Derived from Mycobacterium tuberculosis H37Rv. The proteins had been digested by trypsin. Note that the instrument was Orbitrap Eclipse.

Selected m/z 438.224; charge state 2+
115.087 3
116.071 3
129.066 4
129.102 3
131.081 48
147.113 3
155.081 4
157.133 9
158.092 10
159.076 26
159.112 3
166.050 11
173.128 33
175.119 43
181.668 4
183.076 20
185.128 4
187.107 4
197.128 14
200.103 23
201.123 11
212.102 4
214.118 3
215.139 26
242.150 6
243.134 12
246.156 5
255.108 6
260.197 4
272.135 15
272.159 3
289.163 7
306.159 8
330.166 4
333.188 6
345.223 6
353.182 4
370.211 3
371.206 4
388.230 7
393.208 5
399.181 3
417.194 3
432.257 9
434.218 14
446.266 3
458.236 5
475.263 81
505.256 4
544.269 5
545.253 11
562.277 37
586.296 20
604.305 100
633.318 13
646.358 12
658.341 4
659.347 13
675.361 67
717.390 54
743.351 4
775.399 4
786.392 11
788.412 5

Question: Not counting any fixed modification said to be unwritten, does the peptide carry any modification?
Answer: Yes (carbamidomethylation on C5).

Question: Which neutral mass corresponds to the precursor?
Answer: 874.433 Da, the result of (m/z minus 1.00728) times 2.

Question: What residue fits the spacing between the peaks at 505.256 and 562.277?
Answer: Subtraction gives 57.021, which matches the residue mass of glycine (G) (57.021).

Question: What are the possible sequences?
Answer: EIAGC(+57.02)VAR (99%)

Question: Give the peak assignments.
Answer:
158.09	y1-17
175.12	y1
215.14	a2
243.13	b2
246.16	y2
345.22	y3
353.18	b4-18
505.26	y4
545.25	y5-17
562.28	y5
633.32	y6
Another precursor seems to contribute: SALESVNR, 2+, precursor 438.23. Ions: b2 159.08, b3 272.16, y2 289.16, y3 388.23, y4 475.26, y5 604.31, y6 717.39